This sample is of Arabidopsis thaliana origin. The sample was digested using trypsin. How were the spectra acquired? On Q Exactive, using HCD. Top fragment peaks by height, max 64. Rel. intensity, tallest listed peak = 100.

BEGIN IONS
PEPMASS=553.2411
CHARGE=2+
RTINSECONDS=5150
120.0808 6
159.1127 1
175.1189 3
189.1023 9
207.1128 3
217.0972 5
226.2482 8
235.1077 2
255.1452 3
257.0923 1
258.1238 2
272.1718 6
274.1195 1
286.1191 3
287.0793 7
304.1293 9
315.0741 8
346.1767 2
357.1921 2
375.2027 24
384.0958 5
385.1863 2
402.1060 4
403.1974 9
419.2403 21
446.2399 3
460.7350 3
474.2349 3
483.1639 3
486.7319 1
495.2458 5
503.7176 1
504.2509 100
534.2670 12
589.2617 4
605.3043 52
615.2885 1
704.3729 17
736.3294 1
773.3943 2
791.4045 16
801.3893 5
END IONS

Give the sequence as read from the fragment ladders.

A precursor at m/z 553.2411 with charge 2+ means a neutral mass of 1104.468 Da.

From the C-terminus, the y series, with water plus one proton (19.018) as its origin:
y1 175.1189: +156.1011 = R
y2 272.1718: +97.0529 = P
y3 419.2403: +147.0685 = F
y4 534.2670: +115.0267 = D
y5 605.3043: +71.0373 = A
y6 704.3729: +99.0686 = V
y7 791.4045: +87.0316 = S
Intact peptide (MH+) less the final y ion: 314.07 = a gap, left open

Start at 1.007 (a proton) and follow the b series from the N-terminus:
b? 315.0741: +314.0668 = a gap, left open
b? 402.1060: +87.0319 = S

Combined: <gap 314.0668>SVADFPR. These steps give only the mass of each gap.

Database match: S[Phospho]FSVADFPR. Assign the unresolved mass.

S[Phospho]F accounts for the 314.0668 gap (calc. 314.067).
Calculated mass 1104.464 Da; observed 1104.468 Da.

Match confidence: 0.99
Annotated peaks:
175.1189  y1 +R
272.1718  y2 +P
419.2403  y3 +F
534.2670  y4 +D
605.3043  y5 +A
704.3729  y6 +V
791.4045  y7 +S
315.0741  b2 +S[Phospho]F
402.1060  b3 +S
255.1452  y2-NH3
773.3943  y7-H2O
460.7350  y8-H2O++
217.0972  b2-H3PO4
304.1293  b3-H3PO4
384.0958  b3-H2O
403.1974  b4-H3PO4
483.1639  b4-H2O
474.2349  b5-H3PO4
589.2617  b6-H3PO4
736.3294  b7-H3PO4
287.0793  a2
504.2509  prec-H3PO4++
207.1128  internal-FS-CO
235.1077  internal-FS
120.0808  immonium F